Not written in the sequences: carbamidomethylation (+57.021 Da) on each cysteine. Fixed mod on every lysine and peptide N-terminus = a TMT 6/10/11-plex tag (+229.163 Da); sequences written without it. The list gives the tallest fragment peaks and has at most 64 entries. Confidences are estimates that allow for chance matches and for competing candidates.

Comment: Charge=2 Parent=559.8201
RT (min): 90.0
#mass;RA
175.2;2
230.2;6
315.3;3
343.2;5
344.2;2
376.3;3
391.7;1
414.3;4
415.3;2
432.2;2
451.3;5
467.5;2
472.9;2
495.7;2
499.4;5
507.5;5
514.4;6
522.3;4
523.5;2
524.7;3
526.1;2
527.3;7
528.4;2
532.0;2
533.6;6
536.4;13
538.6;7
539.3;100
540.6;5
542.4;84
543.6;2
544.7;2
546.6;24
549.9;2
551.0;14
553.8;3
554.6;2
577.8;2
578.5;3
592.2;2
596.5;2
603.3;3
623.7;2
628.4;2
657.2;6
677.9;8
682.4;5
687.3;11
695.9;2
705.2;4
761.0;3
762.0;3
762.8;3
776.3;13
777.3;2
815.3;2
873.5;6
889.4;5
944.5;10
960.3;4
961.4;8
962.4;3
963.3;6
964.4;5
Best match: LALCWAR (prob. 90%)
Elemental formula: C48[13C]4H84N13[15N]O11S; Theoretical neutral mass: 1117.6269 Da; Precursor error: -1.1 ppm; Bonds covered: 6 of 6; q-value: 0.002; Protein's organism: Mus musculus; Residues the ladder does not order: none
Ion assignments: {"175.2": "y1", "315.3": "a1", "343.2": "b1", "414.3": "b2", "432.2": "y3", "499.4": "a3", "527.3": "b3", "528.4": "b3 13C", "551.0": "p-18^2", "592.2": "y4", "687.3": "b4", "705.2": "y5", "776.3": "y6", "777.3": "y6 13C", "873.5": "b5", "944.5": "b6"}

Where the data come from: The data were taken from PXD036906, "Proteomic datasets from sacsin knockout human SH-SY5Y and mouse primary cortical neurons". Source species: Mus musculus. Enzymatic digestion was performed using trypsin. Fragmentation method: CID. Fragment m/z values are accurate only to about 0.5.